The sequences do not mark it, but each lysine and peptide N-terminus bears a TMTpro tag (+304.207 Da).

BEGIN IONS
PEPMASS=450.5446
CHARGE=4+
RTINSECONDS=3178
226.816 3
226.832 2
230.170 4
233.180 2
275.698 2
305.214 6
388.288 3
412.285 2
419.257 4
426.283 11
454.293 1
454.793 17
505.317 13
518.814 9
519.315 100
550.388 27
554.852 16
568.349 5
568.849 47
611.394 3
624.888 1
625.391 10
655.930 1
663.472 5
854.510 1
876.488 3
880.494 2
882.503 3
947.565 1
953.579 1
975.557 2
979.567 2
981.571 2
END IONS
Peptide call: NKGEVLVK, probability 0.99
Error: -0.3 ppm; Cleavages seen: 6 of 7; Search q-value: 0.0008; Precursor neutral mass: 1798.149 Da; Stretches of unproven order: V7-K8
What each peak is:
| m/z | ion |
|---|---|
| 550.388 | y2 |
| 275.698 | y2^2+ |
| 663.472 | y3 |
| 419.257 | b1 |
| 426.283 | b2^2+ |
| 454.793 | b3^2+ |
| 519.315 | b4^2+ |
| 568.849 | b5^2+ |
| 625.391 | b6^2+ |
| 305.214 | cleaved tag |

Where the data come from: Species of origin: Bdellovibrio bacteriovorus HD100. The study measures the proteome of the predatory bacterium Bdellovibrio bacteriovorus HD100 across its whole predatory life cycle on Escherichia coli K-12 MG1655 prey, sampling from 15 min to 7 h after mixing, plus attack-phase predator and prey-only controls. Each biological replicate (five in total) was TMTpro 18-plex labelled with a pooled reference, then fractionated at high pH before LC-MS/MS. Recorded for this sample: strain: HD100 and K-12 MG1655; material: cell pellet; genotype: wild type; medium: Ca/HEPES buffer. The protease here was trypsin. Mass spectrometer: Orbitrap Fusion Lumos.